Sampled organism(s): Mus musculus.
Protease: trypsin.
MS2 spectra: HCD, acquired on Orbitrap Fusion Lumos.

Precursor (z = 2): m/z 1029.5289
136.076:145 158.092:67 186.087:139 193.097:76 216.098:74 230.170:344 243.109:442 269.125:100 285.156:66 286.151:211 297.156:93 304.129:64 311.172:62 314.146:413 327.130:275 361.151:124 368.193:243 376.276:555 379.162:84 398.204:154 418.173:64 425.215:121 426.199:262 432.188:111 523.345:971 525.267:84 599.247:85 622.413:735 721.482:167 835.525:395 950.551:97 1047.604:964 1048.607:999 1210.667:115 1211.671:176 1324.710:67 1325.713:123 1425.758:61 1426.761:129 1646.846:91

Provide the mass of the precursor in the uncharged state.
2057.043 Da, the result of (m/z minus 1.00728) times 2.

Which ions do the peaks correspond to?
136.076 Imm-Y | 158.092 int(AN-CO) | 186.087 int(AN) | 216.098 int(TN) | 230.170 intact tag | 243.109 b3 | 285.156 int(NAV) | 286.151 a4 | 314.146 b4 | 327.130 int(PDN) | 361.151 int(YTN-H2O) | 376.276 y1 | 379.162 int(YTN) | 426.199 int(PDNV) | 523.345 y2 | 525.267 int(PDNVV) | 622.413 y3 | 721.482 y4 | 835.525 y5 | 950.551 y6 | 1047.604 y7 | 1048.607 y7 iso1 | 1210.667 y8 | 1324.710 y9 | 1425.758 y10

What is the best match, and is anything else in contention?
GANAVGYTNYPDNVVFK(+229.16)
P(correct): 0.99

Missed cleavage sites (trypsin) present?
No missed sites.

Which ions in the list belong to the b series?
b3 and b4.